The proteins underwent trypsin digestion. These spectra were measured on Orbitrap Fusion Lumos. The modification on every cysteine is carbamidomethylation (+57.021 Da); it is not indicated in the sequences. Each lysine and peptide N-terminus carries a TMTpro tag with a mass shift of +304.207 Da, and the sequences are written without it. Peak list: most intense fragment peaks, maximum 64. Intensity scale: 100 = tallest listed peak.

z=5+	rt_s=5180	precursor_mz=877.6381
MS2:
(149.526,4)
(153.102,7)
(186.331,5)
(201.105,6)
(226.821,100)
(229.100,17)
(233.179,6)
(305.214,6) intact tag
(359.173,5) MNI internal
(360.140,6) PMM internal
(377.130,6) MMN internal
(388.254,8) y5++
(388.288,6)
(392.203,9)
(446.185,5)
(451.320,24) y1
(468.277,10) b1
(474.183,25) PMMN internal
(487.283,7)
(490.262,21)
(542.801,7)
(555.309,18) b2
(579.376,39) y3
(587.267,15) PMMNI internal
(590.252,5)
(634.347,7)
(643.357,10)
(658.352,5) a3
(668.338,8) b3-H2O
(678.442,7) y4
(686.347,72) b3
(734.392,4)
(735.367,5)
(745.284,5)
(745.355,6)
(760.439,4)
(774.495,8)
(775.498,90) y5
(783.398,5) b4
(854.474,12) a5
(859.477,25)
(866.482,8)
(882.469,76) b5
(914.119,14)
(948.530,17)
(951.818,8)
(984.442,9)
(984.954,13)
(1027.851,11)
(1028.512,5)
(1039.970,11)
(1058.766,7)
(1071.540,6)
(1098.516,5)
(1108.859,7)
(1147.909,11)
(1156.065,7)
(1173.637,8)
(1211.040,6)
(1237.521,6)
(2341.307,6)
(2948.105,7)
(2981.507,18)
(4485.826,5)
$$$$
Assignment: YSMPVPMMNIINGGEHADNNVDIQEFM(ox)IQPVGAK
Conf.: 50%
Also possible: YSMPVPMM(ox)NIINGGEHADNNVDIQEFMIQPVGAK (prob. 20%); YSMPVPM(ox)MNIINGGEHADNNVDIQEFMIQPVGAK (prob. 20%)
Precursor neutral mass: 4383.154 Da